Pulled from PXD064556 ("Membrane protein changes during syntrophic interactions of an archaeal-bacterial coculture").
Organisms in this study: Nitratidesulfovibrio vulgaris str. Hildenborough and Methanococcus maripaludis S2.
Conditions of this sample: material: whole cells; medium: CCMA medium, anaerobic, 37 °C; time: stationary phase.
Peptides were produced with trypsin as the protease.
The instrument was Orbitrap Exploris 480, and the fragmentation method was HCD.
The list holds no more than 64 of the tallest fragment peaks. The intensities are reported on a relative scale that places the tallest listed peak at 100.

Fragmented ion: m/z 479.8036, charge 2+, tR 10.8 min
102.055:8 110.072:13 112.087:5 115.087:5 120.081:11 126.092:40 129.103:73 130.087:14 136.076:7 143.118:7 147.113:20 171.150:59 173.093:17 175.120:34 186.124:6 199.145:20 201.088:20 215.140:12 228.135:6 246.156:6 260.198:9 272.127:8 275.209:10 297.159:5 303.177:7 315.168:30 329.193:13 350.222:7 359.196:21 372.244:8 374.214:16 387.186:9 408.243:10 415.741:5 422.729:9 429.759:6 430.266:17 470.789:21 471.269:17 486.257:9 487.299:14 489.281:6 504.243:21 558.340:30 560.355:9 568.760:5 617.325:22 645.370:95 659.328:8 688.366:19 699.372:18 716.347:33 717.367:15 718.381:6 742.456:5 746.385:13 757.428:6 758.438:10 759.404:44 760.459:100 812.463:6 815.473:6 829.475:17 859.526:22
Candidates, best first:
* VVGSELVKK - confident
Formula: C43H79N11O13
Calculated mass: 957.5859 Da
Precursor mass error: +7.1 ppm
Intensity explained: 31%
Protein's organism: Methanococcus maripaludis
Measured neutral mass: 957.593 Da
Identified fragments:
102.055,Imm-E
129.103,y1-H2O
130.087,y1-NH3
147.113,y1
171.150,a2
199.145,b2
275.209,y2
387.186,int GSEL
430.266,y8^2
760.459,y7
859.526,y8